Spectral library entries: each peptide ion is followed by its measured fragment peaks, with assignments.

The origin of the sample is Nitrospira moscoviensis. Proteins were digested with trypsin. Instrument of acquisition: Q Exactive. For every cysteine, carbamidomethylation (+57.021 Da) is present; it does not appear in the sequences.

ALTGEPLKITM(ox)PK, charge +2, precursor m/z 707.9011
110.071	141	?
117.587	170	?
129.102	999	y1-H2O
147.113	162	y1
157.133	429	a2
175.119	191	?
185.128	329	b2
187.650	137	?
200.138	372	?
209.045	149	?
211.143	163	?
227.173	120	?
244.164	261	y2
256.165	140	?
258.107	133	?
286.175	166	b3
288.117	168	internal TGE
301.043	150	?
472.284	176	y8^2
594.959	142	?
605.325	146	y5
879.559	263	y8-CH4SO
943.553	183	y8
957.522	413	?
1044.515	216	?
Posterior probability: 0.99

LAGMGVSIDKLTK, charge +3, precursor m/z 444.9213
104.053	270	imm. M
110.071	69	?
113.071	280	?
116.070	62	y2-NH3^2
120.080	98	?
129.102	534	y1-H2O
130.065	40	?
130.086	94	y1-NH3
136.075	370	?
143.081	54	?
147.112	157	y1
149.044	62	?
157.097	50	?
157.133	470	a2
159.091	55	?
159.112	65	?
161.073	148	?
161.091	56	?
167.055	230	?
173.128	107	?
175.118	53	?
183.149	37	?
185.128	206	b2
189.068	170	?
201.123	42	?
211.144	49	?
225.042	61	?
226.118	64	internal GVS-H2O
242.148	71	b3
244.128	140	internal GVS
246.090	180	internal GMG
248.159	112	y2
249.158	241	?
277.153	117	?
281.889	36	?
282.180	64	?
289.185	70	?
316.150	36	internal SID
317.126	73	internal AGMG
317.163	98	?
339.201	39	?
341.015	57	?
342.996	46	?
353.216	38	?
359.026	999	?
361.242	52	y3
375.232	64	?
381.211	37	?
388.198	46	?
402.743	37	y7^2
480.786	36	y9^2
489.339	88	y4
499.322	156	?
539.314	37	?
557.326	84	?
604.365	100	y5
612.406	85	?
658.369	38	?
702.352	72	?
717.450	73	y6
804.478	324	y7
868.452	81	?
903.543	46	y8
960.568	131	y9
Posterior probability: 0.99

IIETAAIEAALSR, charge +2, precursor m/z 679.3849
104.053	73	?
110.071	231	?
114.091	95	?
120.080	144	?
129.102	242	?
130.065	284	?
136.075	116	?
143.117	164	?
147.111	117	?
157.133	63	?
158.092	71	y1-NH3
159.091	423	?
159.111	227	?
169.097	74	?
170.059	127	?
173.092	64	internal TA
175.118	234	y1
183.149	69	?
185.164	195	?
187.107	175	?
199.180	999	a2
204.133	67	?
211.144	64	?
213.086	122	?
213.159	104	?
214.118	123	?
215.139	71	internal IE-CO
227.174	469	b2
240.133	62	?
243.133	85	internal IE
246.123	96	?
258.143	59	?
262.151	64	y2
268.164	60	?
272.171	80	?
274.053	65	?
274.117	78	?
282.180	64	?
284.124	119	?
285.086	85	?
289.186	77	?
326.170	85	?
355.161	83	?
356.217	63	b3
373.172	78	internal ETAA
375.233	62	y3
428.064	60	?
446.269	75	y4
452.248	81	?
468.095	64	?
468.240	82	?
486.257	91	?
517.306	242	y5
646.348	332	y6
700.361	87	?
759.430	261	y7
771.396	80	?
830.466	429	y8
872.446	107	?
901.503	238	y9
987.471	144	?
1002.554	324	y10
1113.566	97	?
1131.596	456	y11
Posterior probability: 0.99